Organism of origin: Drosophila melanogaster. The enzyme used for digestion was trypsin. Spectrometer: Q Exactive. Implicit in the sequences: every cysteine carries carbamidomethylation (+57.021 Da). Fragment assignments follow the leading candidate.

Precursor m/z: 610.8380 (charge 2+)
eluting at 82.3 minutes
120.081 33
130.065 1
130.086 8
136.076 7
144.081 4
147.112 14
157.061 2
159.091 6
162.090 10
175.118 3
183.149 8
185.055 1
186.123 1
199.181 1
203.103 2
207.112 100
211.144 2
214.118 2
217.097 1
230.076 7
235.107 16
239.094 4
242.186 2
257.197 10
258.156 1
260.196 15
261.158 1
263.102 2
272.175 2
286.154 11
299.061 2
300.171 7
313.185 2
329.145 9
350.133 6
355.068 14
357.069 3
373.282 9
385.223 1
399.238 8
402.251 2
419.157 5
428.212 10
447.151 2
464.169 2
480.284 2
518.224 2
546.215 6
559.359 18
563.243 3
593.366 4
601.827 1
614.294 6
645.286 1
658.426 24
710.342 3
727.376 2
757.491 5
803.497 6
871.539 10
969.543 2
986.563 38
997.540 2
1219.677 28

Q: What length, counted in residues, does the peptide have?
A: Residue count: 10.

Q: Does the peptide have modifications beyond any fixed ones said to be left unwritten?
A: No.

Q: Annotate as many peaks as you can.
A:
- 147.11: y1 +K
- 260.20: y2 +I
- 373.28: y3 +L
- 559.36: y4 +W
- 658.43: y5 +V
- 757.49: y6 +V
- 871.54: y7 +N
- 986.56: y8 +D
- 235.11: b2 +SF
- 350.13: b3 +D
- 563.24: b5 +NV
- 130.09: y1-NH3
- 242.19: y2-H2O
- 969.54: y8-NH3
- 217.10: b2-H2O
- 447.15: b4-NH3
- 546.22: b5-NH3
- 645.29: b6-NH3
- 207.11: a2
- 601.83: p-H2O^2
- 186.12: int. NV-CO
- 214.12: int. NV
- 230.08: int. DN
- 263.10: int. FD
- 272.18: int. WL-CO
- 286.15: int. VW
- 300.17: int. WL
- 313.19: int. NVV
- 329.15: int. DNV
- 385.22: int. VVW
- 399.24: int. VWL
- 428.21: int. DNVV
- 120.08: immonium F
- 159.09: immonium W

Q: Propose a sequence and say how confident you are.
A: SFDNVVWLIK
Match probability: 99%

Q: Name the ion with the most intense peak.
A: m/z 207.112 is labelled a2, which refers to the first 2 residues (SF), charge 1+, minus CO.

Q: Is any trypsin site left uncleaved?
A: Count: 0.